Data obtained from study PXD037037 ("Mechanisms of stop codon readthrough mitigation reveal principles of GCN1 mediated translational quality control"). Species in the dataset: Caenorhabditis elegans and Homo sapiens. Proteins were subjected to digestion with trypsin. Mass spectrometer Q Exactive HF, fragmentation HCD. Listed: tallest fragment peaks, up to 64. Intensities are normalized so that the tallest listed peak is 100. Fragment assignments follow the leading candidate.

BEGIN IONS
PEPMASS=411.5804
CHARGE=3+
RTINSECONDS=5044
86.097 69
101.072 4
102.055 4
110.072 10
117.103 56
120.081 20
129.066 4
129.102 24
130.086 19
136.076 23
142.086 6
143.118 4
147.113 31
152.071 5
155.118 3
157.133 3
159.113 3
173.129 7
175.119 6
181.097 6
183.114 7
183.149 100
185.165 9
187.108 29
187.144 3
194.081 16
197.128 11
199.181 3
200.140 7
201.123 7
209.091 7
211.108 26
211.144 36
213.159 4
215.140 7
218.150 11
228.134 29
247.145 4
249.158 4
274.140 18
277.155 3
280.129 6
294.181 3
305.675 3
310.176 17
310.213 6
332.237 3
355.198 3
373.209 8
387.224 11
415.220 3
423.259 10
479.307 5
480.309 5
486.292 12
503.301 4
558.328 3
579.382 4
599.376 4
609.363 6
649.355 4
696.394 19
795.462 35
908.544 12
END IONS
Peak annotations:
  147.11 y1 +K
  310.18 y2 +Y
  423.26 y3 +L
  609.36 y4 +K[Carboxymethyl]
  696.39 y5 +S
  795.46 y6 +V
  908.54 y7 +I
  503.30 y8²⁺ +P
  228.13 b2 +VQ
  129.10 y1-H2O
  130.09 y1-NH3
  558.33 y9-H2O²⁺
  211.11 b2-NH3
  200.14 a2
  310.21 int. PIV
  355.20 int. VSK[Carboxymethyl]-H2O
  373.21 int. VSK[Carboxymethyl]
  387.22 int. SK[Carboxymethyl]L
  486.29 int. IVSK[Carboxymethyl]
  86.10 imm L/I
  101.07 imm Q
  136.08 imm Y
Candidates, best first:
#1 VQPIVSK[Carboxymethyl]LYK: likely
Precursor neutral mass: 1231.719 Da